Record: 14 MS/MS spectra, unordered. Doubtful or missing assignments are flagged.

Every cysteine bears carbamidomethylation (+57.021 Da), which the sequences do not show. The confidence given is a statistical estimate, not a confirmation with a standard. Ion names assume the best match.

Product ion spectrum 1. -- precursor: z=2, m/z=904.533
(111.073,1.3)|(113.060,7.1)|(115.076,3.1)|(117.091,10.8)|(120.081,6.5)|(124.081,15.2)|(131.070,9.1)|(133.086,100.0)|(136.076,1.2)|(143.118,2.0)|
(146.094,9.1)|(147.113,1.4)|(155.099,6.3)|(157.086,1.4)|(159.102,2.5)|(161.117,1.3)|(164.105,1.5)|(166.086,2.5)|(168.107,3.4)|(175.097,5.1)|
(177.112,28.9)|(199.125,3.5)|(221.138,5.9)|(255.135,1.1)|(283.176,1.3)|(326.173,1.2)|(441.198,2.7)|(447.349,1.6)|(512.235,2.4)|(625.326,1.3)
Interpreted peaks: no ion series assigned
Candidate: none found

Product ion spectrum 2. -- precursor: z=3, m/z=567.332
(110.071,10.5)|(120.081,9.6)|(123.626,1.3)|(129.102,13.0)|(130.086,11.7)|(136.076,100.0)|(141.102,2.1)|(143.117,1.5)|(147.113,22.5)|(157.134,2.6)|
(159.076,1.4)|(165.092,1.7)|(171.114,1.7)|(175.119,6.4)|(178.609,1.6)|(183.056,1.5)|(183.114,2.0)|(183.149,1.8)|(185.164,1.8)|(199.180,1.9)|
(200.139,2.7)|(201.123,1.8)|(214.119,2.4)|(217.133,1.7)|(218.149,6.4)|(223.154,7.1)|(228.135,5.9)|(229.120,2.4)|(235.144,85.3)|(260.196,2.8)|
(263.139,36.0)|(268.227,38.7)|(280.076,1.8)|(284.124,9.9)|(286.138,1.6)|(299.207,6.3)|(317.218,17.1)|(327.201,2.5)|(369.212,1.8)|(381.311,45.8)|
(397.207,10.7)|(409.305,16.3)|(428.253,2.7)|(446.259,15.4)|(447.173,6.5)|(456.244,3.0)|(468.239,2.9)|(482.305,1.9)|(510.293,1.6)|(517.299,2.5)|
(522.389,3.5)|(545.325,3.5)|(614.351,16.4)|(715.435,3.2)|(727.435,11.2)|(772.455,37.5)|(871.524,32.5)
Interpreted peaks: no ion series assigned
Candidate: none found

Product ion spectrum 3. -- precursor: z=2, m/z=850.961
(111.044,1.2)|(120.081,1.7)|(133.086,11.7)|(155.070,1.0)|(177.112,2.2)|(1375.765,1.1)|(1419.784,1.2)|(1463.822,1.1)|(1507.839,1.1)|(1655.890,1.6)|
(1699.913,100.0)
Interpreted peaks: no ion series assigned
Candidate: no confident match

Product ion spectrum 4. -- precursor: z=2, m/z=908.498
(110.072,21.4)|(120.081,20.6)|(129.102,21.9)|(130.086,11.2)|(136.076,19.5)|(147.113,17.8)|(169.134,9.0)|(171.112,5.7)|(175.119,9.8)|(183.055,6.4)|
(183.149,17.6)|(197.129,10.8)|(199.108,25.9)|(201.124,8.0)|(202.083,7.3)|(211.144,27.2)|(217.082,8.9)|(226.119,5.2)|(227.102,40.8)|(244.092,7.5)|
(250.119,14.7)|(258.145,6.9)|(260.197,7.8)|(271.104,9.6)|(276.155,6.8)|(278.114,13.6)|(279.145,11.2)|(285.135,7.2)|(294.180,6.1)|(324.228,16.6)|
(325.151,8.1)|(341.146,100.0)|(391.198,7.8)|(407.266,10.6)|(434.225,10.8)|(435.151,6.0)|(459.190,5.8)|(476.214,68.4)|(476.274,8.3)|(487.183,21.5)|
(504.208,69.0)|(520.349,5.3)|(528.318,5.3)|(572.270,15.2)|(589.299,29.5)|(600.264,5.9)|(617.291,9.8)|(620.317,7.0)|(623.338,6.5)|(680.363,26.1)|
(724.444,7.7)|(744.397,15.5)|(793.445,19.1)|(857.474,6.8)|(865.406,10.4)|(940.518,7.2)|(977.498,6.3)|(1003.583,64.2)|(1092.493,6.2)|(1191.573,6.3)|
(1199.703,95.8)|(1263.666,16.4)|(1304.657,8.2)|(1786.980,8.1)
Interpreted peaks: no ion series assigned
Candidate: no peptide assigned

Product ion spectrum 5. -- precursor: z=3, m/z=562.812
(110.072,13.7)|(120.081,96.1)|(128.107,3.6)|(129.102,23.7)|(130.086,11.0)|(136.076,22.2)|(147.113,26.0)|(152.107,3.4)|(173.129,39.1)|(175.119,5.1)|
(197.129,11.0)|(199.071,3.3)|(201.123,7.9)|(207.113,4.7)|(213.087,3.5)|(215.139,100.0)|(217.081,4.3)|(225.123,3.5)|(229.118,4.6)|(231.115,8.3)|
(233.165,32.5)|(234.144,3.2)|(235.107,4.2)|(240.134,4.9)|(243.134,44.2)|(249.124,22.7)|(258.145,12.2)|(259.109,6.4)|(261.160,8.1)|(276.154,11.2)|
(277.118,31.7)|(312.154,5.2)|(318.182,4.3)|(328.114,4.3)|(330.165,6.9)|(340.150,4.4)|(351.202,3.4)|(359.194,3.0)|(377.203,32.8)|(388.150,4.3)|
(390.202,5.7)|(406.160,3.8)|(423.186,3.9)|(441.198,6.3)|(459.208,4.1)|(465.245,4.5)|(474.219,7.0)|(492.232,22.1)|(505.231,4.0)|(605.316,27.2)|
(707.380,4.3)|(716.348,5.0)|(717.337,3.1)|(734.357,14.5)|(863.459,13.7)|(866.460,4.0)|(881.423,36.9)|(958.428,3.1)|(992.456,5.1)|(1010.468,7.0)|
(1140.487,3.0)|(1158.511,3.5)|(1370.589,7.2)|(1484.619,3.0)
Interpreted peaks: no ion series assigned
Candidate: no reliable match

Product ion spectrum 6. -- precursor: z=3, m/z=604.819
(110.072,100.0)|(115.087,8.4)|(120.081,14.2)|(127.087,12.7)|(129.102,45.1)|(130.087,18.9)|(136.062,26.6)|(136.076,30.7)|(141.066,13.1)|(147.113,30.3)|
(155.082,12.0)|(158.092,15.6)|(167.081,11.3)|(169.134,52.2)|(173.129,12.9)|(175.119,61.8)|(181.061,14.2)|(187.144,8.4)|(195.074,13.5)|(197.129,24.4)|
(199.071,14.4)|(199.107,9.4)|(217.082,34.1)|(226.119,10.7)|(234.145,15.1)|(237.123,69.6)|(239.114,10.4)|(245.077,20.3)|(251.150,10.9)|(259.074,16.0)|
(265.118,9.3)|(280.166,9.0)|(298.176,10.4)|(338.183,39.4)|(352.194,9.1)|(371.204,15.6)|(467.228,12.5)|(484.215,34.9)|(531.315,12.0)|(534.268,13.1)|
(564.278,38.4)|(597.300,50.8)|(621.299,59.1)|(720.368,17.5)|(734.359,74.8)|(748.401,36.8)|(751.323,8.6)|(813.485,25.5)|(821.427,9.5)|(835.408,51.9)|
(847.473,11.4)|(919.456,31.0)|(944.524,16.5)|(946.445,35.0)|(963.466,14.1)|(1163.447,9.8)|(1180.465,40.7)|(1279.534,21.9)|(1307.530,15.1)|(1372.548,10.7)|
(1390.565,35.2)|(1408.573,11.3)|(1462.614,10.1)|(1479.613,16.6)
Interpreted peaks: no ion series assigned
Candidate: no confident match

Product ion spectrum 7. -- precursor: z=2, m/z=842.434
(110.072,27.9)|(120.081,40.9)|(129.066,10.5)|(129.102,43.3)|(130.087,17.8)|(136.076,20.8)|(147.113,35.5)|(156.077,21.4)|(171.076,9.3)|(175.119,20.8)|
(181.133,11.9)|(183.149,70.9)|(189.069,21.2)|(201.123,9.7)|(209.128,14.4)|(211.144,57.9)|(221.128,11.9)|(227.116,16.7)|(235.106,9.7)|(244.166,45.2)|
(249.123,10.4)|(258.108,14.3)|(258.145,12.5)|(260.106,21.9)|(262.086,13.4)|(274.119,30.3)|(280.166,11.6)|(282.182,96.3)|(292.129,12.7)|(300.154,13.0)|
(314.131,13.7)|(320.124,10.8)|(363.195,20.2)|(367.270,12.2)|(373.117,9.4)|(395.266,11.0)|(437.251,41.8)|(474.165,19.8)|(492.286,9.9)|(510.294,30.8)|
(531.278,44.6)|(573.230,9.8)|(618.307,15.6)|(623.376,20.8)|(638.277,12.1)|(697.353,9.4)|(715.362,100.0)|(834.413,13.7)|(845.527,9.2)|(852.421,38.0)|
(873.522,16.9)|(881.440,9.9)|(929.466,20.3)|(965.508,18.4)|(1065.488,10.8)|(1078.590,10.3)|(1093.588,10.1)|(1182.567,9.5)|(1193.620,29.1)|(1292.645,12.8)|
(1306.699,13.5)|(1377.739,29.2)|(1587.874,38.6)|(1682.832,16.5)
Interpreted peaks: no ion series assigned
Candidate: no reliable match

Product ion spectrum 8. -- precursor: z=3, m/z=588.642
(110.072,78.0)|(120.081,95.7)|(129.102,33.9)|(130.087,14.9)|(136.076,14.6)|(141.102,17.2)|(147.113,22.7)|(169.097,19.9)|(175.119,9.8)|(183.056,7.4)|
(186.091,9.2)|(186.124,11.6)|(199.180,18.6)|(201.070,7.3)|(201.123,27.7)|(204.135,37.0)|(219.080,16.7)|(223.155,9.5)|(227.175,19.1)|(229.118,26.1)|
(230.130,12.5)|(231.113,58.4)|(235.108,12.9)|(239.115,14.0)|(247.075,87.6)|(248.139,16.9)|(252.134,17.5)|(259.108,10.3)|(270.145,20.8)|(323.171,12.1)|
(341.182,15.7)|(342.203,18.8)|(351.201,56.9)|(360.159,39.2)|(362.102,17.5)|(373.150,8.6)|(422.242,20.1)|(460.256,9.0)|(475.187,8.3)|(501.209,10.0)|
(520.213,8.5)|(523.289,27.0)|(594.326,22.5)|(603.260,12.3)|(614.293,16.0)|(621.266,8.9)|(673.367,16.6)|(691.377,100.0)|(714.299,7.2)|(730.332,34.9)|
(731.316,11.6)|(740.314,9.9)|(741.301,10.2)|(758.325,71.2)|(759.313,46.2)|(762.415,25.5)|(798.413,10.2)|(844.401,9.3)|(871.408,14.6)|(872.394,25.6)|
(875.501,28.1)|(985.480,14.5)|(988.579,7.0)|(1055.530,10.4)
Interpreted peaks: no ion series assigned
Candidate: no peptide assigned

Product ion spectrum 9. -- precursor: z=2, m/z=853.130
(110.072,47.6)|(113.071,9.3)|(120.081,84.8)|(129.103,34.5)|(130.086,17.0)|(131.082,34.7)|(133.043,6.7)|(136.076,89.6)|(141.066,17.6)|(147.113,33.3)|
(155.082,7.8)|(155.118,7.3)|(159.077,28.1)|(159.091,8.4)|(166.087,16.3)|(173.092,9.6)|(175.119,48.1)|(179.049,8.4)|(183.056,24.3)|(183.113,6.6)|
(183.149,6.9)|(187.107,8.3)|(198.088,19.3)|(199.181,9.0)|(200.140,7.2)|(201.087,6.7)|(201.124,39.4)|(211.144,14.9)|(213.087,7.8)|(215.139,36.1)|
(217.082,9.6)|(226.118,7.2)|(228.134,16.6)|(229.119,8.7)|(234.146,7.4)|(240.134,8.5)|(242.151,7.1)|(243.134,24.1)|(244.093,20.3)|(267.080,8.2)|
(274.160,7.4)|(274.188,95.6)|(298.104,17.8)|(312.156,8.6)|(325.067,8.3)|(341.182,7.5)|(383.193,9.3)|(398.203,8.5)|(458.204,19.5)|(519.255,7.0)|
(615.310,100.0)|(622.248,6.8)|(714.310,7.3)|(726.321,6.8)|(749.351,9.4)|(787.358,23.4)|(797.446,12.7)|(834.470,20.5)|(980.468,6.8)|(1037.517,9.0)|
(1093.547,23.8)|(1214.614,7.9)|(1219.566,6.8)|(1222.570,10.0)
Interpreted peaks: no ion series assigned
Candidate: no reliable match

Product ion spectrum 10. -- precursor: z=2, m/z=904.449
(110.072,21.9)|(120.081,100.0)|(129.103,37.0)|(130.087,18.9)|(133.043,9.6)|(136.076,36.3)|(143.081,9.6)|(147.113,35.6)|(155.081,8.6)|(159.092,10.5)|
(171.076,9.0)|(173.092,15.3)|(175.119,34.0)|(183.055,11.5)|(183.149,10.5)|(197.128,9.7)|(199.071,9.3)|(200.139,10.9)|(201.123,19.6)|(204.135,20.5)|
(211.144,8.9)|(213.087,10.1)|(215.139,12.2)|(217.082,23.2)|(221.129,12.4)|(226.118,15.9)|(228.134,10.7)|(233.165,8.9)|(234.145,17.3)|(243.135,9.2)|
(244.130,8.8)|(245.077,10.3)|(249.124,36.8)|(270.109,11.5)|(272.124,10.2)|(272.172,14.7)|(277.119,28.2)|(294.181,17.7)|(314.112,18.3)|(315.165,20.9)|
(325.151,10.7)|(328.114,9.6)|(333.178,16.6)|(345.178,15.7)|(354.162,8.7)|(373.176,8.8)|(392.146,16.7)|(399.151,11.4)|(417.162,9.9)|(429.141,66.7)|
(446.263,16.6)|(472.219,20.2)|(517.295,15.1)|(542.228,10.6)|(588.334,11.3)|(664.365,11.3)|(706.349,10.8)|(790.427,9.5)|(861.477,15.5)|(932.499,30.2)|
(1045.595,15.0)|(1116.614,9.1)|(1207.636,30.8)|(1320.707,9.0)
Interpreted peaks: no ion series assigned
Candidate: no reliable match

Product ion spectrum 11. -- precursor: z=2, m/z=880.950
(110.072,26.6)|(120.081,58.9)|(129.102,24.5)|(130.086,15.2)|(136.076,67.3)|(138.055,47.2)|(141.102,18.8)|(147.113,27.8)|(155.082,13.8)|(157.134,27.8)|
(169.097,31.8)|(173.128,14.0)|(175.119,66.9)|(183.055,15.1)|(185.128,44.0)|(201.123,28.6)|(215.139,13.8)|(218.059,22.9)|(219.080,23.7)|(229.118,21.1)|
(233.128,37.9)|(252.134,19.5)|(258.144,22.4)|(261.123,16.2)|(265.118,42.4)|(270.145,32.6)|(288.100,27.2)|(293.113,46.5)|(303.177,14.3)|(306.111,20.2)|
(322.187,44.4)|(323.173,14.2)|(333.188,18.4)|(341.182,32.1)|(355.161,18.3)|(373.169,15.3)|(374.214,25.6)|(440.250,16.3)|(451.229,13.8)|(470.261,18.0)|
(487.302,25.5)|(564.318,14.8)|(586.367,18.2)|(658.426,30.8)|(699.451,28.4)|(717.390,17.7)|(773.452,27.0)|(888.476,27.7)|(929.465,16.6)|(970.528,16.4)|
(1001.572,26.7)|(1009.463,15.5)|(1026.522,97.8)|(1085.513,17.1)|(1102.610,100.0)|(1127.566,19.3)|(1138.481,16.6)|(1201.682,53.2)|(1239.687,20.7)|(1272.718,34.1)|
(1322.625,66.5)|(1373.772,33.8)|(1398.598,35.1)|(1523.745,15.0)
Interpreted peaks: no ion series assigned
Candidate: none found

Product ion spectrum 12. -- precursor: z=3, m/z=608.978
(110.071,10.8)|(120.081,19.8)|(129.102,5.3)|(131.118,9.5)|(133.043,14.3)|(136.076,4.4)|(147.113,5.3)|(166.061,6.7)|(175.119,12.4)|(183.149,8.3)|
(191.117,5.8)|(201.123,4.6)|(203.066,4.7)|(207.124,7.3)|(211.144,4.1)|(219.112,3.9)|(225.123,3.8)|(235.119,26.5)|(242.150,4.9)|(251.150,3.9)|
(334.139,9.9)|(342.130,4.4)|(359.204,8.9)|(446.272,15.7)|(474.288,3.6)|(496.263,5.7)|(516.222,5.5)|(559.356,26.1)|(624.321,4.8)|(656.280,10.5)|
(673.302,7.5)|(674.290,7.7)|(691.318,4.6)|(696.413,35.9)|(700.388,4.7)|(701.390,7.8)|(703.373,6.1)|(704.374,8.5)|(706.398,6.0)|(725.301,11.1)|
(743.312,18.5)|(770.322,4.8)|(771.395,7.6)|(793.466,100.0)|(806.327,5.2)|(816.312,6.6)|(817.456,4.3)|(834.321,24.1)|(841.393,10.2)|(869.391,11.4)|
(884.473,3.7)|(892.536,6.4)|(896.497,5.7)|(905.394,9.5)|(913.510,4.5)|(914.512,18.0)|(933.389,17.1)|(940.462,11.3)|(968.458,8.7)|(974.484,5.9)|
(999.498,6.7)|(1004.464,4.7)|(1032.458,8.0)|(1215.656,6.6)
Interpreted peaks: no ion series assigned
Candidate: no peptide assigned

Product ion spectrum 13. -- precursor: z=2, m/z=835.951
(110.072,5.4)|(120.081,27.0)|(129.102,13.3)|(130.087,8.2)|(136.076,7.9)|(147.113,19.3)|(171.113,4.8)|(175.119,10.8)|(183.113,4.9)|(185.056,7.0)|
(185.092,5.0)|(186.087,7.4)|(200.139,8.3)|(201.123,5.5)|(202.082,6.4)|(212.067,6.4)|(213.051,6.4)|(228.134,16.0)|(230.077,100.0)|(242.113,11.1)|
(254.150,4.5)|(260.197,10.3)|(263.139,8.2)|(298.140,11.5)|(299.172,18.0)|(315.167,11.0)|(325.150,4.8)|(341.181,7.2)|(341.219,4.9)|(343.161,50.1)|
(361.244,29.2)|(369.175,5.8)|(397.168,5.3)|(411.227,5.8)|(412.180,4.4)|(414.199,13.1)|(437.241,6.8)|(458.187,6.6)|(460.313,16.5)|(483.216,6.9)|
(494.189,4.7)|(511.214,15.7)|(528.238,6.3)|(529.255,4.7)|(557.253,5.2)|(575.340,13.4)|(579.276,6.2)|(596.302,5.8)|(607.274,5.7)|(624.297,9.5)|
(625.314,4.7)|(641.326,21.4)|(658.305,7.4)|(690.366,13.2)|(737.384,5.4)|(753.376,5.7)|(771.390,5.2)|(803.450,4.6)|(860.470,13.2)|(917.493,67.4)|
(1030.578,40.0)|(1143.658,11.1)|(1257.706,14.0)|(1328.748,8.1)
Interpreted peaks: no ion series assigned
Candidate: no peptide assigned

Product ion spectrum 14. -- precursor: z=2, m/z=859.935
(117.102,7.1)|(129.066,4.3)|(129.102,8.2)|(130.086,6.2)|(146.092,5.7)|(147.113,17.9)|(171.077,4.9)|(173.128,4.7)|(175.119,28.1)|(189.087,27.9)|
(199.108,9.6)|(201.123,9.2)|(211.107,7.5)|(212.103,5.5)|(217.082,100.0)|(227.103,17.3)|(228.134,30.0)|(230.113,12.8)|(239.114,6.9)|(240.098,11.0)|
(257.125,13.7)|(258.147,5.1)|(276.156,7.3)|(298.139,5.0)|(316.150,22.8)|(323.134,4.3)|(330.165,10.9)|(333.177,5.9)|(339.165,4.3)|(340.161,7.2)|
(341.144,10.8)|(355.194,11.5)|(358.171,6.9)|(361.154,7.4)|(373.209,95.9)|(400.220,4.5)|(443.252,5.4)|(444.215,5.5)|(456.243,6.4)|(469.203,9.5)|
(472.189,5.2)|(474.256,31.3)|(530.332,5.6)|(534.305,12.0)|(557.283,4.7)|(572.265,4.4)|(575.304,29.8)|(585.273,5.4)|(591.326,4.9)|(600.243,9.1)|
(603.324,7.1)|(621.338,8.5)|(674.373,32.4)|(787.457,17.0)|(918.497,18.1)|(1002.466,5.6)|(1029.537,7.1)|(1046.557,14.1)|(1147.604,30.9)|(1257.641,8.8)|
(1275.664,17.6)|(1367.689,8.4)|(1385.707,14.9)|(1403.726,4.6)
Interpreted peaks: 147.113 (y1), 276.156 (y2), 373.209 (y3), 474.256 (y4), 575.304 (y5), 674.373 (y6), 787.457 (y7), 918.497 (y8), 1046.557 (y9), 1147.604 (y10), 1275.664 (y11), 1403.726 (y12), 217.082 (b2), 316.150 (b3), 572.265 (b5), 129.102 (y1-H2O), 130.086 (y1-NH3), 258.147 (y2-H2O), 355.194 (y3-H2O), 456.243 (y4-H2O), 1029.537 (y9-NH3), 1257.641 (y11-H2O), 1385.707 (y12-H2O), 298.139 (b3-H2O), 189.087 (a2), 173.128 (int(VT-CO)), 199.108 (int(TP)), 201.123 (int(VT)), 212.103 (int(QT-H2O)), 227.103 (int(PE)), 228.134 (int(VQ)), 230.113 (int(QT)), 257.125 (int(QQ)), 340.161 (int(QQT-H2O)), 358.171 (int(QQT)), 361.154 (int(TQM))
Candidate: SEVQQTQMIVTTPEK
Estimated probability: 99%
Other contenders: none close
Chemical formula: C72H123N19O27S; Cleavages seen: 13 of 14; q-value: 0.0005

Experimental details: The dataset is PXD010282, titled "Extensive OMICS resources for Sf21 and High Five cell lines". Organisms in this study: Spodoptera frugiperda and Trichoplusia ni. Protease used: trypsin. Note that fragments of known charge are reported as if singly charged.